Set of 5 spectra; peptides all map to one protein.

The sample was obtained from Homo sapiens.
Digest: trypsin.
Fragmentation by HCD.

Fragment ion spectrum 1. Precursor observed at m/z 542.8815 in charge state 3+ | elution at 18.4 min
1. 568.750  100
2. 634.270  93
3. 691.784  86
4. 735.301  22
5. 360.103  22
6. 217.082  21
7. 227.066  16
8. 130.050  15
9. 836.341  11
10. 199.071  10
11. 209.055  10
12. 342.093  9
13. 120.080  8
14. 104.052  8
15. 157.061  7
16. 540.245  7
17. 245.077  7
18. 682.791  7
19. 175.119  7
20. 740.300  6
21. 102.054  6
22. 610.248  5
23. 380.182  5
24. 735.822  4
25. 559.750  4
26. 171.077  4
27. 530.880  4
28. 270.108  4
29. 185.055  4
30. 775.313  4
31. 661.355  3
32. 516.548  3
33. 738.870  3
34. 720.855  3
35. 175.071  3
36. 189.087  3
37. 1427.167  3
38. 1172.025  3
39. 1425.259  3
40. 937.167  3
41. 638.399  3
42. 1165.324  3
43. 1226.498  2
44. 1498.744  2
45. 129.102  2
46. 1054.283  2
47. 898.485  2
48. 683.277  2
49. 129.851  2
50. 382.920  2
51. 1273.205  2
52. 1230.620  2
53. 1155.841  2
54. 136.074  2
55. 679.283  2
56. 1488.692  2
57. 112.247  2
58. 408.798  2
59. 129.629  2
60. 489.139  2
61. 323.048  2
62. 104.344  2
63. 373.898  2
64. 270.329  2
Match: [Acetyl]-DSDMGSRPESMGC[Carbamidomethyl]R
Confidence: near certain
Fragment ions: 102.054 is imm E, 104.052 is imm M, 130.050 is a1, 175.119 is y1, 217.082 is a2, 227.066 is b2-H2O, 245.077 is b2, 342.093 is b3-H2O, 360.103 is b3, 540.245 is y9++, 559.750 is y10-H2O++, 568.750 is y10++, 610.248 is y5, 634.270 is y11++, 683.277 is y12-NH3++, 691.784 is y12++, 735.301 is y13++, 836.341 is y7

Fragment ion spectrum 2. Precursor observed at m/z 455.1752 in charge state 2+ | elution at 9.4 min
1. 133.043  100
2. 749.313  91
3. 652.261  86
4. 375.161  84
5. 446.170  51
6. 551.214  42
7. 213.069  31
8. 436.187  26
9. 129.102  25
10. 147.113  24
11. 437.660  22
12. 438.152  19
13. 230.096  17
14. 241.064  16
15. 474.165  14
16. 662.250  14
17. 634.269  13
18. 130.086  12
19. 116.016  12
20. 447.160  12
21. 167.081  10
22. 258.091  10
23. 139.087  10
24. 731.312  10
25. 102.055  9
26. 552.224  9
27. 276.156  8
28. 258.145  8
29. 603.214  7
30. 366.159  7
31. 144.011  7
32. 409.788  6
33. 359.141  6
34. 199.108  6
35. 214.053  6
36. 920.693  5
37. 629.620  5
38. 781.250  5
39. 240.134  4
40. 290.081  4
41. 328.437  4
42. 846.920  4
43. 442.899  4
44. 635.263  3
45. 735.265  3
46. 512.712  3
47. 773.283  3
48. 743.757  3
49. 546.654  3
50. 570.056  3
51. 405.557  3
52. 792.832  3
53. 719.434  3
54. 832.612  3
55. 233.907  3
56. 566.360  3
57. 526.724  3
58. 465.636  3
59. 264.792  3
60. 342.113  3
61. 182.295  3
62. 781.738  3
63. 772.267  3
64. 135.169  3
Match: C[Carbamidomethyl]PTDC[Carbamidomethyl]EK
Confidence: near certain
Fragment ions: 102.055 is imm E, 129.102 is y1-H2O, 130.086 is y1-NH3, 133.043 is a1, 147.113 is y1, 199.108 is int(PT), 230.096 is a2, 258.091 is b2, 258.145 is y2-H2O, 276.156 is y2, 290.081 is int(C[Carbamidomethyl]E), 359.141 is b3, 366.159 is y6-H2O++, 375.161 is y6++, 436.187 is y3, 446.170 is prec-H2O++, 474.165 is b4, 551.214 is y4, 652.261 is y5, 749.313 is y6

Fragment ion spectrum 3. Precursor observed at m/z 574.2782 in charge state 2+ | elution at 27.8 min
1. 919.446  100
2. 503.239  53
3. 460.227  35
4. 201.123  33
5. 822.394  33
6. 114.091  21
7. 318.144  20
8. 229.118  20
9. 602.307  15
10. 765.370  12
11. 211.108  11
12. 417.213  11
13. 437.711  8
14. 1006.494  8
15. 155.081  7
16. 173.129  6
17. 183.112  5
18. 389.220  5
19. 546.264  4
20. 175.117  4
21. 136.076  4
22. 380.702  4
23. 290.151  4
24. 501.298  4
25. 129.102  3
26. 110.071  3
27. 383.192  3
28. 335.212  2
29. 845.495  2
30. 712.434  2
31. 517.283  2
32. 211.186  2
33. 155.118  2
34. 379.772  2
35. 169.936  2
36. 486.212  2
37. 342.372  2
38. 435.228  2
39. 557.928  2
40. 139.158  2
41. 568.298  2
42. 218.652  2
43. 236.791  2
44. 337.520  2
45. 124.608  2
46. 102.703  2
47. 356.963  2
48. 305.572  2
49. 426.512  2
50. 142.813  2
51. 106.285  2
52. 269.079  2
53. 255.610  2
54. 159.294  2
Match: [Acetyl]-VSPGYVPAC[Carbamidomethyl]R
Confidence: very likely
Fragment ions: 114.091 is a1, 136.076 is imm Y, 155.081 is int(PG), 175.117 is y1, 201.123 is a2, 211.108 is b2-H2O, 229.118 is b2, 318.144 is int(PGY), 383.192 is b4, 417.213 is int(PGYV), 460.227 is y8++, 486.212 is y4-NH3, 503.239 is y4, 602.307 is y5, 765.370 is y6, 822.394 is y7, 919.446 is y8

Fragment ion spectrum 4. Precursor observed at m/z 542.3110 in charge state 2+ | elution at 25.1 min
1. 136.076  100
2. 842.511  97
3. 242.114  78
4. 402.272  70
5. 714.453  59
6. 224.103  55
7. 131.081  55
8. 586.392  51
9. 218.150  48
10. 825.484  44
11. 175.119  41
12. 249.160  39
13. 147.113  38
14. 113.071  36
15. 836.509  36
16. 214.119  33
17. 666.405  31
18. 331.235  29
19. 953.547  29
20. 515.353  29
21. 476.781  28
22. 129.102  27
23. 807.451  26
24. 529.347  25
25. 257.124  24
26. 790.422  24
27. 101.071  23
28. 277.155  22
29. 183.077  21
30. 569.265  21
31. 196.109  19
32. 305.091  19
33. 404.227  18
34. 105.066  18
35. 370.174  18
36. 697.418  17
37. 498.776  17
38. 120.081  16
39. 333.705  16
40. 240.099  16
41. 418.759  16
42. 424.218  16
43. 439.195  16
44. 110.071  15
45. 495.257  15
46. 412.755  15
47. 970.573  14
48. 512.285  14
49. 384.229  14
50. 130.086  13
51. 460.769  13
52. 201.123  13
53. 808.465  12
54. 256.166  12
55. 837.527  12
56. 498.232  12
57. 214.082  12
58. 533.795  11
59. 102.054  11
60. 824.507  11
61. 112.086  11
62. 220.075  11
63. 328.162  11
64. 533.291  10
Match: [Acetyl]-AQQQAIALAK
Confidence: near certain
Fragment ions: 101.071 is imm Q, 129.102 is y1-H2O, 130.086 is y1-NH3, 147.113 is y1, 201.123 is y2-NH3, 214.119 is a2, 218.150 is y2, 224.103 is b2-H2O, 242.114 is b2, 256.166 is int(AIA), 257.124 is int(QQ), 328.162 is int(QQA), 331.235 is y3, 370.174 is b3, 402.272 is y4, 498.232 is b4, 515.353 is y5, 533.795 is prec-NH3++, 569.265 is b5, 586.392 is y6, 697.418 is y7-NH3, 714.453 is y7, 825.484 is y8-NH3, 842.511 is y8, 953.547 is y9-NH3, 970.573 is y9

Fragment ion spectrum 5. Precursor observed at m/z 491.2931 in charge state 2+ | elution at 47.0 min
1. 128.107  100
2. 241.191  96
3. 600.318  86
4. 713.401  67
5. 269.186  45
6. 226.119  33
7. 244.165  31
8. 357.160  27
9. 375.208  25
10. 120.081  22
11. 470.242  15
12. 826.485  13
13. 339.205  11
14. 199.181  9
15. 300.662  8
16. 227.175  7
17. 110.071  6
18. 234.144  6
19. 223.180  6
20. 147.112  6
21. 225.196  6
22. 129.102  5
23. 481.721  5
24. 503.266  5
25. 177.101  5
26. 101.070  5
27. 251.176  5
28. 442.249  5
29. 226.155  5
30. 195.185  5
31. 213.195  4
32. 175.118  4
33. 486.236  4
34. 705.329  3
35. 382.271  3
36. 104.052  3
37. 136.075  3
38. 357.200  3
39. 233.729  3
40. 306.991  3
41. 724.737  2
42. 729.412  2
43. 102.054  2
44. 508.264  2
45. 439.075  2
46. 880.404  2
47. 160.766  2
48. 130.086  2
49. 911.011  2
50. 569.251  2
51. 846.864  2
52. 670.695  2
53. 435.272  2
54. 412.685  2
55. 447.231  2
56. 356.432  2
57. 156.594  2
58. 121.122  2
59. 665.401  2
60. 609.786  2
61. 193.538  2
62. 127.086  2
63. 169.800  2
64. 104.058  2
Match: [Acetyl]-LILPQMPK
Confidence: near certain
Fragment ions: 101.070 is imm Q, 104.052 is imm M, 128.107 is a1, 129.102 is y1-H2O, 130.086 is y1-NH3, 147.112 is y1, 199.181 is int(IL-CO), 226.119 is int(PQ), 226.155 is y2-H2O, 227.175 is int(IL), 241.191 is a2, 244.165 is y2, 251.176 is b2-H2O, 269.186 is b2, 300.662 is y5++, 339.205 is int(LPQ), 357.160 is int(PQM), 357.200 is y6++, 375.208 is y3, 382.271 is b3, 470.242 is int(LPQM), 486.236 is y4-NH3, 503.266 is y4, 600.318 is y5, 713.401 is y6, 826.485 is y7

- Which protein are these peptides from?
  Thyroglobulin (TG, P01266).